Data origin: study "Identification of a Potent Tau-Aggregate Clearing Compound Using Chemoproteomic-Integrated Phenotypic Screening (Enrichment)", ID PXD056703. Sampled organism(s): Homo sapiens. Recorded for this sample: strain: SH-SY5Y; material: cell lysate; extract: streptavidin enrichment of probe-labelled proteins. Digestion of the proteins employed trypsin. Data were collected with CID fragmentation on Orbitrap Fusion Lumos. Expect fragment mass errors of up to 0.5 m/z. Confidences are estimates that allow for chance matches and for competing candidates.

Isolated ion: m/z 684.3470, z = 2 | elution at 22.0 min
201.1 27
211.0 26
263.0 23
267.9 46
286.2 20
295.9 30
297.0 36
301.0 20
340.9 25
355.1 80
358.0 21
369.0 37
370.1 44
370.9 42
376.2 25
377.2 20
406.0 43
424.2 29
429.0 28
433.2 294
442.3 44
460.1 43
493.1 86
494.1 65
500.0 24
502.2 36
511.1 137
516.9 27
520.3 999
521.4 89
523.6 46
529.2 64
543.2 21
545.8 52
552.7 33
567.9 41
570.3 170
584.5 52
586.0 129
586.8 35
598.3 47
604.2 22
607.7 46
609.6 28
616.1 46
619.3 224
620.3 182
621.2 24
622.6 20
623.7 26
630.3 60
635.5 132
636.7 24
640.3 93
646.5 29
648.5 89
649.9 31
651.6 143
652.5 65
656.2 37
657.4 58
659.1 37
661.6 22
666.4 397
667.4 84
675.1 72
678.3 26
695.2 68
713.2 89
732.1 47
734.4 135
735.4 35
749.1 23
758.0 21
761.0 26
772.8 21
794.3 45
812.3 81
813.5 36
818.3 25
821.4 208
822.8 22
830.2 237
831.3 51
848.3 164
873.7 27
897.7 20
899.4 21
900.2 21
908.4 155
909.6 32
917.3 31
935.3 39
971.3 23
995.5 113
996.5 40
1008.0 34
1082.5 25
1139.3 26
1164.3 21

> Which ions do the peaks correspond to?
376.2	y1 +K[TMT6plex]
433.2	y2 +G
520.3	y3 +S
619.3	y4 +V
734.4	y5 +D
821.4	y6 +S
908.4	y7 +S
995.5	y8 +S
1082.5	y9 +S
570.3	y10 2+ +G
286.2	b3 +EVG
460.1	b5 +SS
848.3	b9
935.3	b10 +S
211.0	b2-H2O
355.1	b4-H2O
529.2	b6-H2O
616.1	b7-H2O
830.2	b9-H2O
917.3	b10-H2O
201.1	a2
521.4	y3 iso1
735.4	y5 iso1
831.3	b9-H2O iso1
996.5	y8 iso1

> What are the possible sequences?
EVGSSSSDVSGK[TMT6plex] (confident)

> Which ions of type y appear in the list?
y1, y2, y3, y4, y5, y6, y7, y8, y9 and y10.